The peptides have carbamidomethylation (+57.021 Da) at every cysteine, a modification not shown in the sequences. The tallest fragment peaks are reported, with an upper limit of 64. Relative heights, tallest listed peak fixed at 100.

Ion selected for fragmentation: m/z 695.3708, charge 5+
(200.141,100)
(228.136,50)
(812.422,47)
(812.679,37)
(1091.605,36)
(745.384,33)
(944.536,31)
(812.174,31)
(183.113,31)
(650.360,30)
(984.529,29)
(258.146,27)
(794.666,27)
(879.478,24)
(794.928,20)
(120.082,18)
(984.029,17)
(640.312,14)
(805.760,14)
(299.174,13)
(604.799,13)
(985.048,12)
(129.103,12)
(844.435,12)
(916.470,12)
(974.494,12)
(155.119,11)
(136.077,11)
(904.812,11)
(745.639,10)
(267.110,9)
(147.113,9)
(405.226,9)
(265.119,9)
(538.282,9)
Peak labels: 147.113 = y1+, 944.536 = y9+, 1091.605 = y10+, 650.360 = y12++, 984.029 = y19++, 904.812 = y27+++, 228.136 = b2+, 299.174 = b3+, 129.103 = y1-H2O+, 258.146 = y2-NH3+, 200.141 = a2+, 267.110 = internal-HE, 405.226 = internal-APVH, 120.082 = Imm-F, 984.529 = y19++ iso1
Top hit: NLAPVHEGGGKPPHDPLASAIDAHFGSLEGLIQK
Conf.: 60%
Neutral mass: 3471.818 Da

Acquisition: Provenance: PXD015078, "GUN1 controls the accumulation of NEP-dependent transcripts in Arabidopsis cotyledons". Species sampled: Arabidopsis thaliana. The digest was prepared with trypsin. The data come from Q Exactive.